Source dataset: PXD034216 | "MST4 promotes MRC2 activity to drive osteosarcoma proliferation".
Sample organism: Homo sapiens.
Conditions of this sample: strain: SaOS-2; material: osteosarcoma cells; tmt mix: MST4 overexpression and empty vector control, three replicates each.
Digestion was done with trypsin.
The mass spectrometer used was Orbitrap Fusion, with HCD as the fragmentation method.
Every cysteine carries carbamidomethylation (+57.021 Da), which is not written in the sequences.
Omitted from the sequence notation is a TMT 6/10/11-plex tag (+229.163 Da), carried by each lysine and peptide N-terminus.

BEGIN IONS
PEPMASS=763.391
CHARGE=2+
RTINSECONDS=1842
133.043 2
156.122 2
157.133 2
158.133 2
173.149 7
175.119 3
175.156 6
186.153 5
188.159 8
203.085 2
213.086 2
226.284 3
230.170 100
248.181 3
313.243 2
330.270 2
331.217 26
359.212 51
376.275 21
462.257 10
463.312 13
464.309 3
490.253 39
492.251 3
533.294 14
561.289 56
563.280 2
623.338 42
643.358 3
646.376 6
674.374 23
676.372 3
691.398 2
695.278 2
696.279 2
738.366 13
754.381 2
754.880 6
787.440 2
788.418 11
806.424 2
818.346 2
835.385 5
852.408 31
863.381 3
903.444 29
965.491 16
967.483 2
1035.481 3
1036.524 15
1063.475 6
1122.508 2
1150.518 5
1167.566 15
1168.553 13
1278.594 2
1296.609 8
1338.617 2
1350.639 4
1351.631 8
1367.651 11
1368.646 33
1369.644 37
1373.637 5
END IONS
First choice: EMAINDCSK 99%
Modifications: only the fixed ones; Elemental formula: C57[13C]8H110N14[15N]2O21S2; Theoretical neutral mass: 1524.7682 Da; Explained intensity: 73%; Backbone bonds with an ion: 8 of 8; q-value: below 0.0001
Annotated peaks: 133.04 [immonium C(cam)] | 203.09 [internal-MA] | 230.17 [whole tag] | 331.22 [a1] | 359.21 [b1] | 376.28 [y1] | 462.26 [a2] | 463.31 [y2] | 490.25 [b2] | 533.29 [a3] | 561.29 [b3] | 623.34 [y3] | 646.38 [a4] | 674.37 [b4] | 738.37 [y4] | 754.38 [precursor-H2O++] | 754.88 [precursor-NH3++] | 788.42 [b5] | 835.39 [y5-NH3] | 852.41 [y5] | 903.44 [b6] | 965.49 [y6] | 1035.48 [a7] | 1036.52 [y7] | 1063.48 [b7] | 1167.57 [y8]